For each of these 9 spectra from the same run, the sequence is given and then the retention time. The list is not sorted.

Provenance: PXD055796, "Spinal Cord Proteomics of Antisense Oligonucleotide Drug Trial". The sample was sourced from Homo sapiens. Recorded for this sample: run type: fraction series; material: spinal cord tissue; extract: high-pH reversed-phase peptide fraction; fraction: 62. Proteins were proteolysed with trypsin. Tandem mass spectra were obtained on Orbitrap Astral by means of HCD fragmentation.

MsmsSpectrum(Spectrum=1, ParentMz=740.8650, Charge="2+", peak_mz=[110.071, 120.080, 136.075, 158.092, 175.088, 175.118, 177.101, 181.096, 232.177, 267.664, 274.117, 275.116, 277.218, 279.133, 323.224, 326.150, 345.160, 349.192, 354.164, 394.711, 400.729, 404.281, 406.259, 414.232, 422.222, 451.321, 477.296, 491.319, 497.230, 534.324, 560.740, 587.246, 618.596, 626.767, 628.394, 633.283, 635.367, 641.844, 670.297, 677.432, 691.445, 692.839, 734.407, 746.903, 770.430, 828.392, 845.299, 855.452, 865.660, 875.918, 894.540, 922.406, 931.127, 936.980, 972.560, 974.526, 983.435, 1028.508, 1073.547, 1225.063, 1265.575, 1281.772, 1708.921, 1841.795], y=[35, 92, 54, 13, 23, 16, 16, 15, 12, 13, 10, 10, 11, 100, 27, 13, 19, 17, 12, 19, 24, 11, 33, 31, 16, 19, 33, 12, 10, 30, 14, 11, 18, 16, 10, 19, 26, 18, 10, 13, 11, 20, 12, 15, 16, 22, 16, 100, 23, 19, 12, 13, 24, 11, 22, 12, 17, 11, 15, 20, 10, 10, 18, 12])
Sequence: [+304.2071]-TATGYGFAEPY
How sure: confident
Interpreted peaks:
- imm. F, 120.080
- imm. Y, 136.075
- y2, 279.133
- b1, 406.259
- b2, 477.296
- b4, 635.367
- b6, 855.452
- b8, 1073.547
RT (min): 8.3

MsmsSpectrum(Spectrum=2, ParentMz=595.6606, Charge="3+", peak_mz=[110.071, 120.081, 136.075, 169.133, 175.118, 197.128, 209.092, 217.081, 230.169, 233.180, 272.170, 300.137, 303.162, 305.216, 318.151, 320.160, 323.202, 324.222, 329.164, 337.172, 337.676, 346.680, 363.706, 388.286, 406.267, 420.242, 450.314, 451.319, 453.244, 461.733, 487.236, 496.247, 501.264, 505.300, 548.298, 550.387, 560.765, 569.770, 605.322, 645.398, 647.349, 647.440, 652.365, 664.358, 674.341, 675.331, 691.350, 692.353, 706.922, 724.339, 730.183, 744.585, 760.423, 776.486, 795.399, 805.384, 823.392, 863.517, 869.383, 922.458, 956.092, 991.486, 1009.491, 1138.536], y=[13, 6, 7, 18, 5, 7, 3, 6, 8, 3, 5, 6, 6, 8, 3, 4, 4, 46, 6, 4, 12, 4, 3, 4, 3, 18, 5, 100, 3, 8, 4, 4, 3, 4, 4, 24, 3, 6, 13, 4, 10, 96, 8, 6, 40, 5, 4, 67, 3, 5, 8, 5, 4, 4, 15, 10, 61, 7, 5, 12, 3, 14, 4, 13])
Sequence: [+304.2071]-N[+0.9840]QGSMVSEPVK[+304.2071]
How sure: confident
Interpreted peaks:
- internal PV-CO, 169.133
- internal PV, 197.128
- internal SE, 217.081
- whole tag, 305.216
- y3++, 324.222
- b1, 420.242
- y1, 451.319
- b2, 548.298
- y2, 550.387
- b3, 605.322
- y3, 647.440
- a4, 664.358
- b4-H2O, 674.341
- b4-NH3, 675.331
- b4, 692.353
- y4, 776.486
- a5, 795.399
- b5-H2O, 805.384
- b5, 823.392
- y5, 863.517
- b6, 922.458
- b7-H2O, 991.486
- b7, 1009.491
- b8, 1138.536
RT (min): 4.0

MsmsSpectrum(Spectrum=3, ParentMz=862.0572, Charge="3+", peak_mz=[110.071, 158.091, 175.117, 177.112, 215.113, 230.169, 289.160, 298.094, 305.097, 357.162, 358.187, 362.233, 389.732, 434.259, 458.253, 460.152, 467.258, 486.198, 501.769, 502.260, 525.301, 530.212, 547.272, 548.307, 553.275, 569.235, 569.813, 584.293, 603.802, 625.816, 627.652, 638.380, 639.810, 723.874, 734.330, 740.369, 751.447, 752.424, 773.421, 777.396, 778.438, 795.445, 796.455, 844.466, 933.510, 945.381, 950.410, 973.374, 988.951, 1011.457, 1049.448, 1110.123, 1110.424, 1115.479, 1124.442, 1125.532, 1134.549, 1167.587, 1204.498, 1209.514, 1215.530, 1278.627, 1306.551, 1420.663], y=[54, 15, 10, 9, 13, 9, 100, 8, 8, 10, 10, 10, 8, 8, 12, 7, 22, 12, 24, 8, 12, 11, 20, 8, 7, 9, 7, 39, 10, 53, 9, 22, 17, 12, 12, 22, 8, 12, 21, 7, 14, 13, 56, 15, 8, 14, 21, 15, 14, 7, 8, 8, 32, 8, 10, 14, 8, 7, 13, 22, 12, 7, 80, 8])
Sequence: [+304.2071]-GYIGTHC[+57.0215]GQPVC[+57.0215]ESGC[+57.0215]LN[+0.9840]GGR
How sure: confident
Interpreted peaks:
- imm. H, 110.071
- y1-NH3, 158.091
- y1, 175.117
- y2-NH3, 215.113
- y3, 289.160
- internal HC[+57.0215], 298.094
- b1, 362.233
- b6-H2O++, 458.253
- b6++, 467.258
- internal PVC[+57.0215]E, 486.198
- b2, 525.301
- b7++, 547.272
- b3, 638.380
- b9++, 639.810
- y7, 734.330
- b5-H2O, 778.438
- b5, 796.455
- b6, 933.510
- y17++, 945.381
- y9, 950.410
- y10, 1110.424
- y11, 1209.514
- b9, 1278.627
- y12, 1306.551
RT (min): 2.9

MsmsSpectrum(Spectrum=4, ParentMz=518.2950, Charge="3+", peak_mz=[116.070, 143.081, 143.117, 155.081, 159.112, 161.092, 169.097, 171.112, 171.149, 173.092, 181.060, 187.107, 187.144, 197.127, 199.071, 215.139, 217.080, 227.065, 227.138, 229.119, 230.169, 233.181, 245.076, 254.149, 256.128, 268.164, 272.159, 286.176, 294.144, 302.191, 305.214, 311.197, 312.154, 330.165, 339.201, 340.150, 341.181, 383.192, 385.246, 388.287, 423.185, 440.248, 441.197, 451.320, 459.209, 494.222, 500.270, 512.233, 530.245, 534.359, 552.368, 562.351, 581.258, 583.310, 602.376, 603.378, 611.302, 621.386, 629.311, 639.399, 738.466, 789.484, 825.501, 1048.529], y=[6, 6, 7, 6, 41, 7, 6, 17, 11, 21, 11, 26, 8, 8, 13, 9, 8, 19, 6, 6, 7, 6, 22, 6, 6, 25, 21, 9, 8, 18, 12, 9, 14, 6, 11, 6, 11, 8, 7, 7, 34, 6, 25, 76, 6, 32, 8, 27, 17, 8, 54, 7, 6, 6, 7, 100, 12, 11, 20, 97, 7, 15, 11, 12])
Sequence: EDLTAVVSVSTK[+304.2071]
How sure: confident
Interpreted peaks:
- internal AV-CO, 143.117
- internal TA-H2O, 155.081
- internal VS-CO, 159.112
- internal VS-H2O, 169.097
- internal AV, 171.112
- internal TA, 173.092
- internal VS, 187.107
- internal LT-CO, 187.144
- internal LT-H2O, 197.127
- internal LT, 215.139
- a2, 217.080
- b2-H2O, 227.065
- internal DL, 229.119
- b2, 245.076
- internal TAV-H2O, 254.149
- internal LTA-H2O, 268.164
- internal TAV, 272.159
- internal LTA, 286.176
- whole tag, 305.214
- y3-H2O++, 311.197
- a3, 330.165
- b3-H2O, 340.150
- internal LTAV, 385.246
- b4-H2O, 441.197
- y1, 451.320
- b4, 459.209
- b5-H2O, 512.233
- b5, 530.245
- y2-H2O, 534.359
- y2, 552.368
- b6-H2O, 611.302
- y3-H2O, 621.386
- b6, 629.311
- y3, 639.399
- y4, 738.466
- y5, 825.501
RT (min): 7.0

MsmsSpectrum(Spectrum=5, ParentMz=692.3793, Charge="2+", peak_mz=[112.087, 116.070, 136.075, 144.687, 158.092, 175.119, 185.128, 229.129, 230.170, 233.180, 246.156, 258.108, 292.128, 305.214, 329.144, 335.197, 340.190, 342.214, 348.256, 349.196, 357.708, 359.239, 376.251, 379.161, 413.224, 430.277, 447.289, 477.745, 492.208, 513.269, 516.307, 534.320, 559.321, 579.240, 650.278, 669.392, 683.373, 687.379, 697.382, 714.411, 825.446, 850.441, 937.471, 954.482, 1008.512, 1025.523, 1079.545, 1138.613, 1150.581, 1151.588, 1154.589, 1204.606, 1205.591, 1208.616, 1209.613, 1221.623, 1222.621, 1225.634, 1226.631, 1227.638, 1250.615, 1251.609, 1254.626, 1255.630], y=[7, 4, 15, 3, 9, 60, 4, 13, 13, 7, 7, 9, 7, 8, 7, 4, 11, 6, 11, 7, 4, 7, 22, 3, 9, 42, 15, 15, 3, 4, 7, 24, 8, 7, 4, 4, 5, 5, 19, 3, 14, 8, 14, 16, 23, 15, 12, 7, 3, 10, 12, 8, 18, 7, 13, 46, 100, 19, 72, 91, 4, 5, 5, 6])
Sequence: [+304.2071]-AASYQEALAR
How sure: confident
Interpreted peaks:
- imm. R-NH3, 112.087
- imm. Y, 136.075
- y1-NH3, 158.092
- y1, 175.119
- y2-NH3, 229.129
- y2, 246.156
- whole tag, 305.214
- internal QEA, 329.144
- y3-NH3, 342.214
- a1, 348.256
- y3, 359.239
- b1, 376.251
- internal SYQ, 379.161
- y4, 430.277
- b2, 447.289
- internal YQEA, 492.208
- b3-H2O, 516.307
- b3, 534.320
- y5, 559.321
- a4, 669.392
- precursor-H2O++, 683.373
- y6, 687.379
- b4, 697.382
- b5, 825.446
- y7, 850.441
- y8, 937.471
- b6, 954.482
- y9, 1008.512
- b7, 1025.523
- b8, 1138.613
RT (min): 2.8

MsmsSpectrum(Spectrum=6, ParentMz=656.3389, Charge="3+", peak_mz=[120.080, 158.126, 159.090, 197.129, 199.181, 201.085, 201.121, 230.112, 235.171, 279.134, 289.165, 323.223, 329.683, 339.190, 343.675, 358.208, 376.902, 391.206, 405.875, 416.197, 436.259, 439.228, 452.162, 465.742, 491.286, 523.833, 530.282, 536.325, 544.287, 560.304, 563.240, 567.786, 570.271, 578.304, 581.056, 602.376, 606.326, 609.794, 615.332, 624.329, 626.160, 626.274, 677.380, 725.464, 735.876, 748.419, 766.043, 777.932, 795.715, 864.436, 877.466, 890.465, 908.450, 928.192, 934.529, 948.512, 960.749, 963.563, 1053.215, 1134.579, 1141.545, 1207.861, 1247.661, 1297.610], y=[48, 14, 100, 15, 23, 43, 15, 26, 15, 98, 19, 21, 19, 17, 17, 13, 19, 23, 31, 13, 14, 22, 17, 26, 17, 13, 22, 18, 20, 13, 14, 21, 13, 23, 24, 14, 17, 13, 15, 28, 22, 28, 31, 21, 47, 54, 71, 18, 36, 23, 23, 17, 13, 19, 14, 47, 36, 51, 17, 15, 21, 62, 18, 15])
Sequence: [+304.2071]-DASVAEAWLIAQEPY
How sure: confident
Interpreted peaks:
- imm. W, 159.090
- y2, 279.134
- b2, 491.286
- b3-H2O, 560.304
- b3, 578.304
- b4, 677.380
- b5, 748.419
- b6, 877.466
- b7, 948.512
- b8, 1134.579
- b9, 1247.661
RT (min): 14.7

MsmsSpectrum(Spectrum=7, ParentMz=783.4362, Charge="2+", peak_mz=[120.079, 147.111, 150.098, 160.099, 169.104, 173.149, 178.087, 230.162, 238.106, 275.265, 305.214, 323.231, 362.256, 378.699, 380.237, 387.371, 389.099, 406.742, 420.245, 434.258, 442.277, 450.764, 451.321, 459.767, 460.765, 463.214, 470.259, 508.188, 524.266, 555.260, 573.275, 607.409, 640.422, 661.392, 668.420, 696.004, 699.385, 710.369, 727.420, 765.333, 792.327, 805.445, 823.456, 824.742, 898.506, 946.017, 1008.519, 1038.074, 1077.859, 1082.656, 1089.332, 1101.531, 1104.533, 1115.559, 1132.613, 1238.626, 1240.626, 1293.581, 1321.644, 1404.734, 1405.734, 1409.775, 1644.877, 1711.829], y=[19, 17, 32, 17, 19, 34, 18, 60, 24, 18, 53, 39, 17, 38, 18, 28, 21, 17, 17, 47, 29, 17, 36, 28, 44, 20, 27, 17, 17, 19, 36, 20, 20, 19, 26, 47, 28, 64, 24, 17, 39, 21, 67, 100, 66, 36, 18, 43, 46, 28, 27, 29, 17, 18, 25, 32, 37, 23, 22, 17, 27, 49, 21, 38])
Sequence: [+304.2071]-EEFLYEK[+304.2071]
How sure: probable
Interpreted peaks:
- imm. F, 120.079
- whole tag, 305.214
- y4-NH3++, 420.245
- b1, 434.258
- y1, 451.321
- b3, 710.369
- b4-H2O, 805.445
- b4, 823.456
- b6, 1115.559
RT (min): 6.9

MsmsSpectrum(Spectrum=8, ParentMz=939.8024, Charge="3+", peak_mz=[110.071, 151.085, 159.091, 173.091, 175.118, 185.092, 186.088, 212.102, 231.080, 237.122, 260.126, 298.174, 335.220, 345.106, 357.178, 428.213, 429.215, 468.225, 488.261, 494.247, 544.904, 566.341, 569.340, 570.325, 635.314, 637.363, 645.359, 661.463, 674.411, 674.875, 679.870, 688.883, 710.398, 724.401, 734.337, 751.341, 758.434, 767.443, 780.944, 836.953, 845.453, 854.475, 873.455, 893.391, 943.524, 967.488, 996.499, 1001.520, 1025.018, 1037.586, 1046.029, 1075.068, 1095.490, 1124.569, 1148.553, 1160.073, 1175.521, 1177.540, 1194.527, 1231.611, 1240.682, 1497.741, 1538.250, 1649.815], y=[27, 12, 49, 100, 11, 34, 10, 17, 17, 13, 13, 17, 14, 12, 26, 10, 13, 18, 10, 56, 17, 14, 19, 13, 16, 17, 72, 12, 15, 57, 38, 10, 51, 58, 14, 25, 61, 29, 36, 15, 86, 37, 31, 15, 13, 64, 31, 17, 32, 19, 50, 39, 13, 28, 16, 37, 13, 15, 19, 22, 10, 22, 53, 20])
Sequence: [+304.2071]-AGPDLPSLPSHALEDEGWAAAAPSPG
How sure: confident
Interpreted peaks:
- imm. H, 110.071
- imm. W, 159.091
- y2, 173.091
- internal PS, 185.092
- y3, 260.126
- y4, 357.178
- y5, 428.213
- internal PSHALE, 635.314
- b4, 645.359
- b11-H2O++, 679.870
- b11++, 688.883
- b12++, 724.401
- b5, 758.434
- b13++, 780.944
- b14++, 845.453
- b16++, 967.488
- b8-H2O, 1037.586
- b19++, 1124.569
- b20++, 1160.073
RT (min): 12.4

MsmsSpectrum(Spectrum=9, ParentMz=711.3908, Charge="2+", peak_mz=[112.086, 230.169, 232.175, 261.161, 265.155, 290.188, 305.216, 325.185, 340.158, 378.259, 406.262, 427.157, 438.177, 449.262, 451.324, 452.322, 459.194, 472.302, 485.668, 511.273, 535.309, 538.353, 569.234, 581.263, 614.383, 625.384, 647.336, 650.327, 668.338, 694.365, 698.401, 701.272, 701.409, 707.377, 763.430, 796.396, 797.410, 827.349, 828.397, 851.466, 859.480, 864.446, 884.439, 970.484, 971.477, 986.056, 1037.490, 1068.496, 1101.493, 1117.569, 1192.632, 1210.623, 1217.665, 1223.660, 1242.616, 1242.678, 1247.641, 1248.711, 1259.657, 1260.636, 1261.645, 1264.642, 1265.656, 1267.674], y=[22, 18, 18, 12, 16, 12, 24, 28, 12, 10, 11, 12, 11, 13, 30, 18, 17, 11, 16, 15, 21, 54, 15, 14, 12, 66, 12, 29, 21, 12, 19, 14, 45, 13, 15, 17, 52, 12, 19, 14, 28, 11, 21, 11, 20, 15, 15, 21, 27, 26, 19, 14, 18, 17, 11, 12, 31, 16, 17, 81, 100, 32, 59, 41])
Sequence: [+304.2071]-EESFSSK[+304.2071]
How sure: probable
Other contenders: [+304.2071]-YEEASSK[+304.2071] - unlikely
Another sequence also explains some of the peaks.
Interpreted peaks for the leading candidate:
- whole tag, 305.216
- a1, 406.262
- y1, 451.324
- a2, 535.309
- y2, 538.353
- y3, 625.384
- b3, 650.327
- b4, 797.410
- y5, 859.480
- b5, 884.439
- b6, 971.477
RT (min): 2.6